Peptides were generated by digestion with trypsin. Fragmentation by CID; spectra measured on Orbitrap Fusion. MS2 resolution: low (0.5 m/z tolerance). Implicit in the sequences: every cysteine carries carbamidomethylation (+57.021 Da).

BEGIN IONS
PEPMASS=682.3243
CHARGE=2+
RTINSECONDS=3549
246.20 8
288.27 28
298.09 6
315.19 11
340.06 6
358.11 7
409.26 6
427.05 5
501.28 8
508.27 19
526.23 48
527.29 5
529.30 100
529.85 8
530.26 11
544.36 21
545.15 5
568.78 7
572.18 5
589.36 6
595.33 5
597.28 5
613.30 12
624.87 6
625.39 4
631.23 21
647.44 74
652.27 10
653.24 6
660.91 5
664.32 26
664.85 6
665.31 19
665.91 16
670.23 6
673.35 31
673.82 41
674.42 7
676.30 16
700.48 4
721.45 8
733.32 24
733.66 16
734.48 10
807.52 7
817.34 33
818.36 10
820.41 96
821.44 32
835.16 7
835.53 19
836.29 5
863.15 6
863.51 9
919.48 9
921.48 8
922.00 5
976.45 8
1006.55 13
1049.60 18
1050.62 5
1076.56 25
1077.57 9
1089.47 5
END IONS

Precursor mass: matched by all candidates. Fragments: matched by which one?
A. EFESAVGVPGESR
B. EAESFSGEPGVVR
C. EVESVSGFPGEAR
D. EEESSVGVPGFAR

C, sequence EVESVSGFPGEAR.

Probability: 99%
Fragment assignments: y2 = 246.20, b3-H2O = 340.06, b5-H2O = 526.23, b5-H2O+i = 527.29, y5 = 529.30, b5 = 544.36, b6-H2O = 613.30, b6 = 631.23, b7-H2O = 670.23, precursor-H2O(2+) = 673.82, y6 = 676.30, y7 = 733.32, b8-H2O = 817.34, b8-H2O+i = 818.36, y8 = 820.41, y8+i = 821.44, b8 = 835.53, y9 = 919.48, y10 = 1006.55